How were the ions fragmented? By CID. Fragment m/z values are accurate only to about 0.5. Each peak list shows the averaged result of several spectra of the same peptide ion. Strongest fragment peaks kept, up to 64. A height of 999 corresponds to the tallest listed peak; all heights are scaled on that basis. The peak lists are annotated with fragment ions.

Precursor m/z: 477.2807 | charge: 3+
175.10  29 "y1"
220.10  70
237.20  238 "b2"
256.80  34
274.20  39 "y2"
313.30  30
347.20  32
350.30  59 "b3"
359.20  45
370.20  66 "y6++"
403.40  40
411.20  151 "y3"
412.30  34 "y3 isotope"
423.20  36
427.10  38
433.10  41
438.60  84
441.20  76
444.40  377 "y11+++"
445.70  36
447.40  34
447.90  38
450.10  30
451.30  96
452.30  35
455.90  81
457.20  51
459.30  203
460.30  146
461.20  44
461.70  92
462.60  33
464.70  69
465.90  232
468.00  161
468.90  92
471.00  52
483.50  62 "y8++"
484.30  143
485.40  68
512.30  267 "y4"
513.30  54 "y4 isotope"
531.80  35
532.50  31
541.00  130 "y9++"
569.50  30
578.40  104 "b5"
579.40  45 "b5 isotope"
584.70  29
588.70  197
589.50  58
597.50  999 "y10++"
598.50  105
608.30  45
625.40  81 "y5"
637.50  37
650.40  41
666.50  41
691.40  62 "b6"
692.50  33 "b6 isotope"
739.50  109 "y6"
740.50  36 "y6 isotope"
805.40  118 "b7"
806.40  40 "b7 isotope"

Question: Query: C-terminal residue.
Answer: R, arginine.

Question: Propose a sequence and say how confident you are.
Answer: VHLDLLNLTHVR, probability 99%

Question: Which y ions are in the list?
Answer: y1, y2, y3, y4, y5, y6, y8, y9, y10 and y11.